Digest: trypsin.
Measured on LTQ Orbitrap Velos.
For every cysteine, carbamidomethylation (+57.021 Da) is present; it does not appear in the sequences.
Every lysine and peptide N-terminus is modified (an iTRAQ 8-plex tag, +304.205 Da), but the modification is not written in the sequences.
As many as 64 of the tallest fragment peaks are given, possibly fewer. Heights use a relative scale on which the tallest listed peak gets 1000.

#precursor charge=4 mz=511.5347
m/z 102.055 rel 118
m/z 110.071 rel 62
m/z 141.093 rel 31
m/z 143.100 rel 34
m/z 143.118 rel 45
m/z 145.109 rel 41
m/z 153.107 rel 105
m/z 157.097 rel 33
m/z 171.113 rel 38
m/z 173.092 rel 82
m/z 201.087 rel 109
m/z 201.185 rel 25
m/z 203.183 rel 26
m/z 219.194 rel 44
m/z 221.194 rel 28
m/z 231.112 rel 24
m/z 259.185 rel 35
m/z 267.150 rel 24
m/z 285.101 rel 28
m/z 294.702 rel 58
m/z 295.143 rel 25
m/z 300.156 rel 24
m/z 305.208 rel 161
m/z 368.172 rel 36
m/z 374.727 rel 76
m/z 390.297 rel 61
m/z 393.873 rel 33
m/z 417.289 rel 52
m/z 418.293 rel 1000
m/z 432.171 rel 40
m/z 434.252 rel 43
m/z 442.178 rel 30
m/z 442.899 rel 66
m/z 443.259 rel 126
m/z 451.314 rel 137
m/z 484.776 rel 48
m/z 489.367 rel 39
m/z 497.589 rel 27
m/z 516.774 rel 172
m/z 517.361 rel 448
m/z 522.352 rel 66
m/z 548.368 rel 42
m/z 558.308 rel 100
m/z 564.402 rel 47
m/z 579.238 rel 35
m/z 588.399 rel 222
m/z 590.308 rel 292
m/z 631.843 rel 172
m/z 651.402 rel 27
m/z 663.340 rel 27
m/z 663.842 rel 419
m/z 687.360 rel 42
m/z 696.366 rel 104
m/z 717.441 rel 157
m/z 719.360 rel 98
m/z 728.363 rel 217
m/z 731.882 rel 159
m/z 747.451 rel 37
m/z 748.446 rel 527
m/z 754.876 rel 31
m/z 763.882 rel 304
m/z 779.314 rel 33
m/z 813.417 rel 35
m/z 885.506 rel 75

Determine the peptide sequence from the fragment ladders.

Precursor at m/z 511.5347 and 4+, hence neutral mass 2042.110 Da.

y ladder (C-terminus first), start = water + proton (19.018):
y1 451.314: +432.296 = K(+304.21)
y2 522.352: +71.038 = A
y3 651.402: +129.050 = E
y4 748.446: +97.044 = P
y5 885.506: +137.060 = H
MH+ - last y ion: 1157.61 = residues left unassigned

From the N-terminus, the b series, with one proton (1.007) as its origin:
b1 418.293: +417.286 = L/I with the terminal +304.21
b2 517.361: +99.068 = V
b3 588.399: +71.038 = A
b4 717.441: +129.042 = E

Joining the ladders at b 717.441 and y 885.506: 441.18 = residues left unassigned

Together the steps give LVAE[441.18]HPEAK, with each open stretch written as its mass. Any L could be I.

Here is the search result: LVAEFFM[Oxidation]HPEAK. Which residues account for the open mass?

441.18: FFM[Oxidation], 441.172 by calculation
Its calculated mass is 2042.112 Da, and the precursor gives 2042.110.

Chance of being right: 0.99
Assignments:
immonium E: 102.055
immonium H: 110.071
internal VA-CO: 143.118
internal VA: 171.113
internal AE-CO: 173.092
internal AE: 201.087
internal FF-CO: 267.150
internal M[Oxidation]H: 285.101
internal FF: 295.143
internal VAE: 300.156
y4++: 374.727
a1: 390.297
y7+++: 393.873
b1: 418.293
internal FM[Oxidation]H: 432.171
y5-H2O++: 434.252
internal FFM[Oxidation]: 442.178
y8+++: 442.899
y5++: 443.259
y1: 451.314
y6-CH4SO++: 484.776
a2: 489.367
y6++: 516.774
b2: 517.361
y2: 522.352
y7-CH4SO++: 558.308
internal FFM[Oxidation]H: 579.238
b3: 588.399
y7++: 590.308
y8-CH4SO++: 631.843
y3: 651.402
y8++: 663.842
y9-CH4SO++: 696.366
b4: 717.441
y9-H2O++: 719.360
y9++: 728.363
y10-CH4SO++: 731.882
y4: 748.446
y10-H2O++: 754.876
y10++: 763.882
y11++: 813.417
y5: 885.506